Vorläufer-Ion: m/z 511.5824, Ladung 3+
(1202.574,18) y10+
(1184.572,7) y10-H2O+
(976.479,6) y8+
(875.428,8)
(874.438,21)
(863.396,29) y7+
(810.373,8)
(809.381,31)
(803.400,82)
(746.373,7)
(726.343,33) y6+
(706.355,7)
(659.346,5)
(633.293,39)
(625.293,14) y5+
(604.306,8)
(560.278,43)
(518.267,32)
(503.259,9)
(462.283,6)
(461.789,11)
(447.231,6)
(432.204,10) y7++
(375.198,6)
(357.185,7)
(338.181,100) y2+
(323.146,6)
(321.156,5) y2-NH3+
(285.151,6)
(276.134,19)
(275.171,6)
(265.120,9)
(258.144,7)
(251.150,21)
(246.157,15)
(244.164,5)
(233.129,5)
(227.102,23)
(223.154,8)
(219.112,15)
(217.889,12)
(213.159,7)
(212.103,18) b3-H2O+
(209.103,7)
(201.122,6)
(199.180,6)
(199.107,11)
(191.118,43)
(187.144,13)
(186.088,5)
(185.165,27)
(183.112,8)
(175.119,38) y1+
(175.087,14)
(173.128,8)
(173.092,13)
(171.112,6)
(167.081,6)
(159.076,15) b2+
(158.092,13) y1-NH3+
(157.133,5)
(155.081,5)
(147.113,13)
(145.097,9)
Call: GTATPELHTATDYR 99%
Modifications: none | Formula: C65H101N19O24 | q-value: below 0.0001 | Species: Homo sapiens | Observed mass: 1531.725 Da | Stretches of unproven order: G1-T2, A3-T4, P5-E6, A10-D12

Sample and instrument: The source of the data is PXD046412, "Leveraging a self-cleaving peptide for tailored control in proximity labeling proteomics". Source organism: Homo sapiens. Enzymatic digestion was performed using trypsin. Which instrument? Q Exactive HF. Charge deconvolution was applied to those fragments whose charge was readable.